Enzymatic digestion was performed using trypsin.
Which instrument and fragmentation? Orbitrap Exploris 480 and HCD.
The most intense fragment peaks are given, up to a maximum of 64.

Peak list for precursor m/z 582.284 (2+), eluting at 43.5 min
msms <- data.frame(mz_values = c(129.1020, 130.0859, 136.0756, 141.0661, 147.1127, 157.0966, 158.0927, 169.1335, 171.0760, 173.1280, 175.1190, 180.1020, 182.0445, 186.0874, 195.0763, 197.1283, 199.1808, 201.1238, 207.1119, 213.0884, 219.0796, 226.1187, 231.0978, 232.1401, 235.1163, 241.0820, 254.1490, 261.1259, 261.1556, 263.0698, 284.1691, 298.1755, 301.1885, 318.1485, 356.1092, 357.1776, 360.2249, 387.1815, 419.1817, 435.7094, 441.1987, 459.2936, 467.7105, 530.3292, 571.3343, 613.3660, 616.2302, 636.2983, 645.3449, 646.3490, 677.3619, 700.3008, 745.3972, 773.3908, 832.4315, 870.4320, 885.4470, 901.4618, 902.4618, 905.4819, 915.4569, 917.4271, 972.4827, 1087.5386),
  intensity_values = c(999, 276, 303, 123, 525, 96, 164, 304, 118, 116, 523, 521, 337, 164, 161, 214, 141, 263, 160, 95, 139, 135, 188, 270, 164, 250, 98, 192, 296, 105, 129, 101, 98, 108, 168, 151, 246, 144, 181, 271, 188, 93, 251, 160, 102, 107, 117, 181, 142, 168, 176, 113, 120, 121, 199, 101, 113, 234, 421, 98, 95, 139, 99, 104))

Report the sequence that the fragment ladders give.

The precursor sits at m/z 582.284 with charge 2+, so the neutral mass is 1162.553 Da.

y series, read from the C-terminus, starting from water plus a proton (19.018):
y1 147.1127: +128.0949 = K
y2 261.1556: +114.0429 = N
y3 360.2249: +99.0693 = V
y4 459.2936: +99.0687 = V
y5 530.3292: +71.0356 = A
y6 677.3619: +147.0327 = M(+15.99)
y8 905.4819: +228.1200 = possibly D + L/I, or E + V (order not shown)
Last y -> MH+ (whole peptide): 258.08 = perhaps E + E

Combined: [258.08 Da][228.1200 Da]M(+15.99)AVVNK. These steps give only the mass of each gap.

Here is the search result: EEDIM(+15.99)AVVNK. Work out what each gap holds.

258.08 = EE (calculated 258.085)
228.1200 = DI (calculated 228.111)
Whole peptide: calculated 1162.554 Da, measured 1162.553.

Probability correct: 0.99
Annotation: 129.1020 is y1-H2O, 147.1127 is y1, 261.1556 is y2, 130.0859 is y1-NH3, 241.0820 is b2-H2O, 360.2249 is y3, 231.0978 is a2, 677.3619 is y6, 356.1092 is b3-H2O, 530.3292 is y5, 616.2302 is b5-H2O, 318.1485 is int M(+15.99)AV, 613.3660 is y6-CH4SO, 905.4819 is y8, 459.2936 is y4